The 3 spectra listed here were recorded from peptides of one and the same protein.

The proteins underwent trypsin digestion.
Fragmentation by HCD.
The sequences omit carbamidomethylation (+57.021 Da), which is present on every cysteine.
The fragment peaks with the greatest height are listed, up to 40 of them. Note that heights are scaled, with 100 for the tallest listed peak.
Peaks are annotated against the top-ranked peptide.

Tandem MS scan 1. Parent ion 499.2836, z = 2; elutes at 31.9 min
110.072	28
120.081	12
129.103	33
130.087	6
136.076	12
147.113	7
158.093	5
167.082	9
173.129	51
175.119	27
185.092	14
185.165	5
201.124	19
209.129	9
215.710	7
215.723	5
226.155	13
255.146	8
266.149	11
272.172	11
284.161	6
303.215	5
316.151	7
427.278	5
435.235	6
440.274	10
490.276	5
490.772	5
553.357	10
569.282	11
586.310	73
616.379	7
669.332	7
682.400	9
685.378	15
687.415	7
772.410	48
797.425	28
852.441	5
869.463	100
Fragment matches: 175.12 [y1] | 586.31 [y4] | 685.38 [y5] | 772.41 [y6] | 869.46 [y7] | 435.24 [y7++] | 226.16 [b2] | 158.09 [y1-NH3] | 569.28 [y4-NH3] | 852.44 [y7-NH3] | 209.13 [b2-NH3] | 490.28 [p-H2O++] | 490.77 [p-NH3++] | 167.08 [PS-H2O internal] | 185.09 [PS internal] | 266.15 [PSV-H2O internal] | 284.16 [PSV internal]
ID: KPSVPWQR
Match confidence: secure

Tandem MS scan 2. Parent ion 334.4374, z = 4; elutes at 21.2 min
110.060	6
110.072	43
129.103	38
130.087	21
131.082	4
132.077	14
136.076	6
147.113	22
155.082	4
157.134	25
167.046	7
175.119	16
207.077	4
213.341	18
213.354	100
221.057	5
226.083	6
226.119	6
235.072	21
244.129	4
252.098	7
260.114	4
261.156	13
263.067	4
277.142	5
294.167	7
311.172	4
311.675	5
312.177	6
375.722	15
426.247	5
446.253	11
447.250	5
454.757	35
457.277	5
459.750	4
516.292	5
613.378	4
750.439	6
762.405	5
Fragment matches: 147.11 [y1] | 261.16 [y2] | 131.08 [y2++] | 457.28 [y4] | 613.38 [y5] | 750.44 [y6] | 375.72 [y6++] | 426.25 [y7++] | 454.76 [y8++] | 129.10 [y1-H2O] | 130.09 [y1-NH3] | 244.13 [y2-NH3] | 226.08 [b2-NH3] | 311.17 [PVN internal] | 110.07 [immonium H]
ID: NQALGTHRPVNK
Match confidence: secure

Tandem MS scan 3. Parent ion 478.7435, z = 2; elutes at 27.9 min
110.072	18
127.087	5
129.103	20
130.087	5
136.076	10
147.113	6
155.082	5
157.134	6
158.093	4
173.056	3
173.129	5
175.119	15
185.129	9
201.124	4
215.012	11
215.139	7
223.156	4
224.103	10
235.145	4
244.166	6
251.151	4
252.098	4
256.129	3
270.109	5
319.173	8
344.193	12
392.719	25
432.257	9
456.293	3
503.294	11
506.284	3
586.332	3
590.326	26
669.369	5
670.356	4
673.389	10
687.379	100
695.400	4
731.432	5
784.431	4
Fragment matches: 175.12 [y1] | 319.17 [y3] | 432.26 [y4] | 503.29 [y5] | 590.33 [y6] | 687.38 [y7] | 344.19 [y7++] | 784.43 [y8] | 392.72 [y8++] | 173.06 [b2] | 270.11 [b3] | 158.09 [y1-NH3] | 669.37 [y7-H2O] | 670.36 [y7-NH3] | 252.10 [b3-H2O] | 127.09 [GP-CO internal] | 155.08 [GP internal] | 157.13 [AL-CO internal] | 185.13 [AL internal] | 256.13 [PSA internal]
ID: DGPPSALGSR
Match confidence: secure

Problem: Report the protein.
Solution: RAS protein activator like-3 (RASAL3, Q86YV0, Homo sapiens).

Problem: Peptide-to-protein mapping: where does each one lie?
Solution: DGPPSALGSR (220-229), KPSVPWQR (863-870), NQALGTHRPVNK (879-890).

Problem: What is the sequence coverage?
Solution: Sequence coverage: 30/1011 residues, 3%.